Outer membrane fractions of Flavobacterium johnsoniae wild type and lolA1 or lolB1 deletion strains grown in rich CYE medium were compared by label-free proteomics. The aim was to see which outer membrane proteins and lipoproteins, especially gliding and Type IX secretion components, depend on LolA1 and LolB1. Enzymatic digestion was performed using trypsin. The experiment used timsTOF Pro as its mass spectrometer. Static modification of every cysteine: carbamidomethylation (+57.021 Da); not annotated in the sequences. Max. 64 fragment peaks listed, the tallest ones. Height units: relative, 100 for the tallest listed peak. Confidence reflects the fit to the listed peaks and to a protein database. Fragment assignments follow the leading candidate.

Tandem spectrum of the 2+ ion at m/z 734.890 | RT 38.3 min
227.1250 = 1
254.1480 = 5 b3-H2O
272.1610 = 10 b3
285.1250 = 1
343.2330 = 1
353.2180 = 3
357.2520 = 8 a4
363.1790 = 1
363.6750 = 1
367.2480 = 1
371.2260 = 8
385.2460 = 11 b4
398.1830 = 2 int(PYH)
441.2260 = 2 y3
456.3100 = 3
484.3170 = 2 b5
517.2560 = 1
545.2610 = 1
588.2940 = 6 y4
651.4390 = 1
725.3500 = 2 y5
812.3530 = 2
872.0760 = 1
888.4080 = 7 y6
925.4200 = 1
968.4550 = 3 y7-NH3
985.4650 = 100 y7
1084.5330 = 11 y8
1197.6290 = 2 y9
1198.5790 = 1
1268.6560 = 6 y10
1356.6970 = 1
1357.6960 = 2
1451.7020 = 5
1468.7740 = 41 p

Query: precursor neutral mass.
Take the m/z, subtract 1.00728, multiply what remains by 2, and you get 1467.765 Da.

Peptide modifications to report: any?
No, there is none to report.

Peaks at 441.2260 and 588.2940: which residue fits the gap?
That is a gap of 147.0680, so it matches phenylalanine (F) (residue mass 147.0684).

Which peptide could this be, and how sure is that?
ISALVPYHFHER
Posterior probability: 99%

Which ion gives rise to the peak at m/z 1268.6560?
The ion at m/z 1268.6560 is y10, corresponding to the last 10 residues (ALVPYHFHER), charge 1+.

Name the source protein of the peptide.
Transporter (SAMN05444388_102590, A0A1M5JLB0), residues 107 to 118 (other genes whose proteins hold it: 1).